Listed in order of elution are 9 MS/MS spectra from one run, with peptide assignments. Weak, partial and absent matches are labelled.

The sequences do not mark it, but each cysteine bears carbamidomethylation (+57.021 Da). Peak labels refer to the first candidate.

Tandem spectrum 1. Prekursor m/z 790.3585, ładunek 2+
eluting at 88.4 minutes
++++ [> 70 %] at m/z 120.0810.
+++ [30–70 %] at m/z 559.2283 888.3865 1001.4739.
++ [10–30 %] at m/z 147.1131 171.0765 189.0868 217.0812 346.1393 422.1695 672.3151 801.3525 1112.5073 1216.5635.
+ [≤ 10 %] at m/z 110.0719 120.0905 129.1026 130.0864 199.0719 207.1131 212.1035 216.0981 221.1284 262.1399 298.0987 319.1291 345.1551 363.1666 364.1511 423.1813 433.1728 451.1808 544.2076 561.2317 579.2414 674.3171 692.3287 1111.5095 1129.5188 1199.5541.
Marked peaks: 147.1131 (y1 +K), 262.1399 (y2 +D), 422.1695 (y3 +C), 559.2283 (y4 +H), 672.3151 (y5 +L), 801.3525 (y6 +E), 888.3865 (y7 +S), 1001.4739 (y8 +L), 1129.5188 (y9 +Q), 1216.5635 (y10 +S), 217.0812 (b2 +N(+0.98)T), 364.1511 (b3 +F), 451.1808 (b4 +S), 579.2414 (b5 +Q), 692.3287 (b6 +L), 129.1026 (y1-H2O), 130.0864 (y1-NH3), 1111.5095 (y9-H2O), 1112.5073 (y9-NH3), 199.0719 (b2-H2O), 346.1393 (b3-H2O), 433.1728 (b4-H2O), 561.2317 (b5-H2O), 674.3171 (b6-H2O), 189.0868 (a2), 216.0981 (internal SQ), 298.0987 (internal HC), 345.1551 (internal FSQ-H2O), 363.1666 (internal FSQ), 110.0719 (immonium H), 120.0810 (immonium F)
Peptide call: N(+0.98)TFSQLSELHCDK
Probability: 0.99

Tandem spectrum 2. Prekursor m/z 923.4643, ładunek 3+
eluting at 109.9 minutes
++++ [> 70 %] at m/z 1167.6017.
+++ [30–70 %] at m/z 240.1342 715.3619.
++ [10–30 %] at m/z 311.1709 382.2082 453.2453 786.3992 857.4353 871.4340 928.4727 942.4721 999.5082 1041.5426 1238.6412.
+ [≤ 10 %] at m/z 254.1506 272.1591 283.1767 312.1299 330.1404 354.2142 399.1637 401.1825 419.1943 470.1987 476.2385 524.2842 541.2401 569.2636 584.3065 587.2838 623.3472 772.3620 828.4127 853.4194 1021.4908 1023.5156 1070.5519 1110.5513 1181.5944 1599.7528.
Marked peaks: 476.2385 (y4), 715.3619 (y7 +PAA), 786.3992 (y8 +A), 857.4353 (y9 +A), 928.4727 (y10 +A), 999.5082 (y11 +A), 1070.5519 (y12 +A), 1167.6017 (y13 +P), 584.3065 (y13(2+)), 1238.6412 (y14 +A), 272.1591 (b3 +LAS), 419.1943 (b4 +M(+15.99)), 587.2838 (b6 +PA), 772.3620 (b9 +GGA), 871.4340 (b10 +V), 942.4721 (b11 +A), 1041.5426 (b12 +V), 1599.7528 (b20), 254.1506 (b3-H2O), 401.1825 (b4-H2O), 853.4194 (b10-H2O), 1023.5156 (b12-H2O), 1110.5513 (b13-H2O), 1181.5944 (b14-H2O), 240.1342 (internal AAP), 311.1709 (internal AAPA), 382.2082 (internal PAAAA), 453.2453 (internal PAGGAV)
Peptide call: LASM(+15.99)PAGGAVAVSAGGGSAAPAAAAAPAAAEEK at M+2
Probability: 0.99

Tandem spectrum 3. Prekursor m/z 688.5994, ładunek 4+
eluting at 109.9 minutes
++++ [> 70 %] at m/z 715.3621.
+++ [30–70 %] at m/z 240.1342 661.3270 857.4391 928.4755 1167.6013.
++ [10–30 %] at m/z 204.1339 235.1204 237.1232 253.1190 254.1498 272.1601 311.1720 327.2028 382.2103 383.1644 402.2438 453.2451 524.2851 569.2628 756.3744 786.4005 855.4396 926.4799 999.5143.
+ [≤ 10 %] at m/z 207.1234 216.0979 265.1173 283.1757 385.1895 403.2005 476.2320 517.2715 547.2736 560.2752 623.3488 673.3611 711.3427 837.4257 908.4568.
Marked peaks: 476.2320 (y4), 547.2736 (y5 +A), 715.3621 (y7 +PA), 786.4005 (y8 +A), 857.4391 (y9 +A), 928.4755 (y10 +A), 999.5143 (y11 +A), 1167.6013 (y13 +PA), 272.1601 (b3 +LAS), 403.2005 (b4 +M), 756.3744 (b9), 855.4396 (b10 +V), 926.4799 (b11 +A), 254.1498 (b3-H2O), 385.1895 (b4-H2O), 837.4257 (b10-H2O), 216.0979 (internal SAG), 240.1342 (internal AAP), 311.1720 (internal AAPA), 382.2103 (internal PAAAA), 453.2451 (internal PAGGAV)
Peptide call: LASMPAGGAVAVSAGGGSAAPAAAAAPAAAEEK at M+1
Probability: 0.90

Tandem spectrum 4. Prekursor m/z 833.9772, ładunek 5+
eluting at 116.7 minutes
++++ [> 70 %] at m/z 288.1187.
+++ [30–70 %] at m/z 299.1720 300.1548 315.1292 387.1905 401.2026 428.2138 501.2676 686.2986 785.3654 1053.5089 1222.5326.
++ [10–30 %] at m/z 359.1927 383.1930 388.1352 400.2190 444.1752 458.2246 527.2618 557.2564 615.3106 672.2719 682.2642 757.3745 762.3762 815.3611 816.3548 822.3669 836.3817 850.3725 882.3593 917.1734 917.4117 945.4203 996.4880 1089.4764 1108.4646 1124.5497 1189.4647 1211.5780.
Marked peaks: 501.2676 (y4), 615.3106 (y5 +N), 762.3762 (y6 +F), 996.4880 (y8 +PH), 1053.5089 (y9 +G), 527.2618 (y9(2+)), 1124.5497 (y10 +A), 1211.5780 (y11 +S), 822.3669 (y15(2+)), 1089.4764 (y20(2+)), 1222.5326 (y22(2+) +HE), 815.3611 (y22(3+)), 387.1905 (b4), 359.1927 (a4), 288.1187 (internal TGE), 300.1548 (internal GEI), 401.2026 (internal TGEI)
Peptide call: VTGEITGLADGEHGFHVHEFGDNTNGCTSAGPHFNPEQK at M+2
Probability: 0.85

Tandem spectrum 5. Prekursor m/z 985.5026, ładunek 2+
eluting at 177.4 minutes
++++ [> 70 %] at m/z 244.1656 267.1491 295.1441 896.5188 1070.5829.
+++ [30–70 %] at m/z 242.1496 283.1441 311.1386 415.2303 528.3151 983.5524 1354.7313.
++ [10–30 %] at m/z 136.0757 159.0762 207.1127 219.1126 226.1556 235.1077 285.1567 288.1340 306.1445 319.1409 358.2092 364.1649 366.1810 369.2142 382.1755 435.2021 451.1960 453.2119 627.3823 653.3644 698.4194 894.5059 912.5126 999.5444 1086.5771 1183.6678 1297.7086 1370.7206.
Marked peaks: no assignments
Peptide call: unidentified

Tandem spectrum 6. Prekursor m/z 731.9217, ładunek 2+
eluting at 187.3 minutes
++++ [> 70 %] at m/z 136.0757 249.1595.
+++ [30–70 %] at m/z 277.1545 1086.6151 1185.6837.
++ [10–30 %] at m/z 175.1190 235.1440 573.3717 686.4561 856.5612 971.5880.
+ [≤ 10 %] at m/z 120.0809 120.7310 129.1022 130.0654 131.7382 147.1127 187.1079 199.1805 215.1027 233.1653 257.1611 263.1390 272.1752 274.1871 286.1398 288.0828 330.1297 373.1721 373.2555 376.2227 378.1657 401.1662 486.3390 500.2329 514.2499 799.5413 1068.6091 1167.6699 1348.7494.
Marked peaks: 175.1190 (y1 +R), 274.1871 (y2 +V), 373.2555 (y3 +V), 486.3390 (y4 +L), 573.3717 (y5 +S), 686.4561 (y6 +I), 799.5413 (y7 +L), 856.5612 (y8 +G), 971.5880 (y9 +D), 1086.6151 (y10 +D), 1185.6837 (y11 +V), 1348.7494 (y12 +Y), 277.1545 (b2 +IY), 376.2227 (b3 +V), 257.1611 (y2-NH3), 1068.6091 (y10-H2O), 1167.6699 (y11-H2O), 249.1595 (a2), 187.1079 (internal VD-CO), 215.1027 (internal VD), 235.1440 (internal YV-CO), 263.1390 (internal YV), 286.1398 (internal DGL), 288.0828 (internal DDG), 330.1297 (internal VDD), 378.1657 (internal YVD), 401.1662 (internal DDGL), 136.0757 (immonium Y)
Peptide call: IYVDDGLISLVVR at M+1
Probability: 0.99

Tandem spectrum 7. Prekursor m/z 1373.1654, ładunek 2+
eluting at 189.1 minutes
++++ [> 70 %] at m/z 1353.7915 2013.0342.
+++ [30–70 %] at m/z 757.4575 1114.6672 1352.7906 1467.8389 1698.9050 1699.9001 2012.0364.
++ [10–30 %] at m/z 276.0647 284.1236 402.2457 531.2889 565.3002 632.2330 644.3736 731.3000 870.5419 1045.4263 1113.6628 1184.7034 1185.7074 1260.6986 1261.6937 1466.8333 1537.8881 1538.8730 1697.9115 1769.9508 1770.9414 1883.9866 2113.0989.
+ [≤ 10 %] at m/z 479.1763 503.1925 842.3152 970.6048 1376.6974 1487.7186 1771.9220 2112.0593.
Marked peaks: 402.2457 (y3 +NLR), 531.2889 (y4 +E), 644.3736 (y5 +L), 757.4575 (y6 +L), 870.5419 (y7 +I), 1113.6628 (y10 +GSV), 1184.7034 (y11 +A), 1352.7906 (y13 +PA), 1466.8333 (y14 +N), 1697.9115 (y16 +CA), 2012.0364 (y19 +ENA), 276.0647 (b2 +DC), 503.1925 (b5 +VGA), 632.2330 (b6 +E), 731.3000 (b7 +V), 1045.4263 (b10 +ENA), 1114.6672 (y10 M+1), 1185.7074 (y11 M+1), 1353.7915 (y13 M+1), 1467.8389 (y14 M+1), 1698.9050 (y16 M+1), 1699.9001 (y16 M+2), 2013.0342 (y19 M+1)
Peptide call: DCVGAEVENACANPAAGSVILLENLR at M+3
Probability: 0.55
Not ruled out: DCVGAEVENACAN(+0.98)PAAGSVILLENLR at M+2, 0.40
Deamidation and a 13C precursor both add about 1 Da.

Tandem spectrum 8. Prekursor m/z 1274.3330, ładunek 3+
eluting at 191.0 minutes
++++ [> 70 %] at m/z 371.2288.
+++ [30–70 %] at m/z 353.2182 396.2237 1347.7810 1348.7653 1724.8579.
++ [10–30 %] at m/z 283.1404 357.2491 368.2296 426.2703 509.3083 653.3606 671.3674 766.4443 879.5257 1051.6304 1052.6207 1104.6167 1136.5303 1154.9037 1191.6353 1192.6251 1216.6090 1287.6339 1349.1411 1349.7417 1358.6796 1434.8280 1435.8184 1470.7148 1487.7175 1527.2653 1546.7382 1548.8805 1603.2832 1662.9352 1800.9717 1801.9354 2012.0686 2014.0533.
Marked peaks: 357.2491 (y3 +IPK), 1051.6304 (y9), 1347.7810 (y12 +PQA), 1434.8280 (y13 +S), 1662.9352 (y15 +DI), 1470.7148 (y25(2+)), 1527.2653 (y26(2+) +I), 1724.8579 (y30(2+)), 371.2288 (b3 +KEI), 653.3606 (b6 +PAN), 766.4443 (b7 +I), 879.5257 (b8 +I), 1136.5303 (b19(2+)), 1349.1411 (b23(2+)), 353.2182 (b3-H2O), 283.1404 (internal PAN), 396.2237 (internal IPAN), 509.3083 (internal PANII)
Peptide call: KEIPANIIFEDEQ(+0.98)CLAFHDISPQAPTHFLVIPK at M+2
Probability: 0.50
Not ruled out: KEIPANIIFEDEQCLAFHDISPQ(+0.98)APTHFLVIPK at M+2, 0.40

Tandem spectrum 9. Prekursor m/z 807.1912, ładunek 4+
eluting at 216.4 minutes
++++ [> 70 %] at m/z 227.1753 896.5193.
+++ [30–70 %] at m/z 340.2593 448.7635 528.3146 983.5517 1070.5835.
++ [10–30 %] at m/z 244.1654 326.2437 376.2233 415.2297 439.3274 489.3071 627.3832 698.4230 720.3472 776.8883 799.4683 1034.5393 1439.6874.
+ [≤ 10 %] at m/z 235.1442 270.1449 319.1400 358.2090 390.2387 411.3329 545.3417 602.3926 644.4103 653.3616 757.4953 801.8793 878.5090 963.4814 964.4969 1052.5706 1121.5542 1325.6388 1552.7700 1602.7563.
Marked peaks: 244.1654 (y2 +PK), 358.2090 (y3 +N), 415.2297 (y4 +G), 528.3146 (y5 +L), 627.3832 (y6 +V), 698.4230 (y7 +A), 799.4683 (y8 +T), 896.5193 (y9 +P), 448.7635 (y9(2+)), 983.5517 (y10 +S), 1070.5835 (y11 +S), 227.1753 (b2 +LL), 340.2593 (b3 +I), 439.3274 (b4 +V), 602.3926 (b5 +Y), 878.5090 (y9-H2O), 1052.5706 (y11-H2O), 411.3329 (a4), 270.1449 (internal PTA), 319.1400 (internal FGN), 326.2437 (internal LIV), 376.2233 (internal IVY), 489.3071 (internal LIVY)
Peptide call: LLIVYPWTQRFFASFGNLSSPTAVLGNPK at M+2
Probability: 0.95

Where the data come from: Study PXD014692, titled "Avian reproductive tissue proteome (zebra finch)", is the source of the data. The origin of the sample is Taeniopygia guttata. The study characterises the germline-restricted chromosome (GRC) of the zebra finch and tests whether GRC-linked gene paralogs are translated. Testes from seven males and ovaries from two females were analysed by gel-fractionated shotgun proteomics, searching for peptides specific to GRC-linked versus autosomal paralogs. Conditions of this sample: run type: fraction series; extract: RIPA buffer protein extract, SDS-PAGE in-gel tryptic digest. The digest was prepared with trypsin. Mass spectrometer: Q Exactive. Fragmentation method: HCD.